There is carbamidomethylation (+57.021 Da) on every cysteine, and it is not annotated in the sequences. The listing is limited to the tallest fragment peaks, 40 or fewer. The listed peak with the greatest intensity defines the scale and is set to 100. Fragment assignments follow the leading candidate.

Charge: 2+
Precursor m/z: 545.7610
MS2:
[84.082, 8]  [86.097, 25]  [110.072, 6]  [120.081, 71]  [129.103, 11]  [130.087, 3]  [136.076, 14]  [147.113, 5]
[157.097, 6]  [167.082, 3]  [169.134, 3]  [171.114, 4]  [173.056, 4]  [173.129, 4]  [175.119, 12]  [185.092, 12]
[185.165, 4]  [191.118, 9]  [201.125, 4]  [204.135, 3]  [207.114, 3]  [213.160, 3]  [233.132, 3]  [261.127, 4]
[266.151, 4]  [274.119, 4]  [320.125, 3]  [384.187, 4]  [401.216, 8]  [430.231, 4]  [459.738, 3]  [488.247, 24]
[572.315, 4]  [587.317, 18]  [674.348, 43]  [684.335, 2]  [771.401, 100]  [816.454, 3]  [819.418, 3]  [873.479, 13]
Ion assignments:
175.119  y1
401.216  y3
488.247  y4
587.317  y5
674.348  y6
771.401  y7
459.738  y8^2+
173.056  b2
320.125  b3
384.187  y3-17
157.097  internal-PS-28
167.082  internal-PS-18
185.092  internal-PS
120.081  Imm-F
Peptide call: GDFPSVSPER
Conf.: secure
Modifications: none; Explained intensity: 67%; Bonds covered: 7 of 9; Protein match: Dolichyl-diphosphooligosaccharide--protein glycosyltransferase subunit OST2 (SMACR_00392, A0A8S8ZJ81); Residues: 174-183; Organism: Sordaria macrospora; Stretches of unproven order: G1-D2, P8-E9

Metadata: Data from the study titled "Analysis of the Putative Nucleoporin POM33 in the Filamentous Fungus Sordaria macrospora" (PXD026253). Taxonomy: Sordaria macrospora. Recorded for this sample: material: mycelium; medium: biomalt maize medium (BMM), liquid; time: 3 days growth; extract: anti-TagRFP-T pulldown, in-gel tryptic digest. Proteolysis: trypsin. Instrument: Q Exactive HF. Fragment m/z values are singly charged equivalents where a charge could be assigned, and as recorded otherwise.